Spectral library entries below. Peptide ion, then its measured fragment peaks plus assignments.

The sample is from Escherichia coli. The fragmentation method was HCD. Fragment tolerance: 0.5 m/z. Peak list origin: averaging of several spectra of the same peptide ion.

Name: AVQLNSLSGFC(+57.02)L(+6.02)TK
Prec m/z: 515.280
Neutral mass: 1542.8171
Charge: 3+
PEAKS
214.13;15
215.10;12
228.19;9
246.24;16
254.12;11
297.35;10
298.13;18
299.15;32 (b3)
300.21;13
337.54;10
339.24;14
341.18;10
355.95;9
358.35;10
361.19;10
365.10;14
367.37;19 (y3)
368.18;9
369.25;10
372.36;9
398.25;11
408.37;11
412.23;9 (b4)
426.40;14
428.78;13
442.01;11
443.03;10
458.26;17
459.32;10
471.67;11
476.09;15
482.43;10
497.35;13
504.22;11
518.09;14
527.35;31 (y4)
528.33;12 (y4 isotope)
540.25;14
558.44;13
565.20;10
576.32;14
585.38;11 (a6)
595.16;17
596.37;16
613.36;33 (b6)
628.51;9
643.57;9
648.37;11
665.55;29
666.45;16
674.45;24 (y5)
675.34;11 (y5 isotope)
715.55;13
716.44;11
719.47;9
731.44;34 (y6)
732.53;26
800.51;13
817.34;11
818.40;100 (y7)
819.42;61 (y7 isotope)
820.36;23
837.50;12
1018.55;10 (y9)
Probability correct: 99%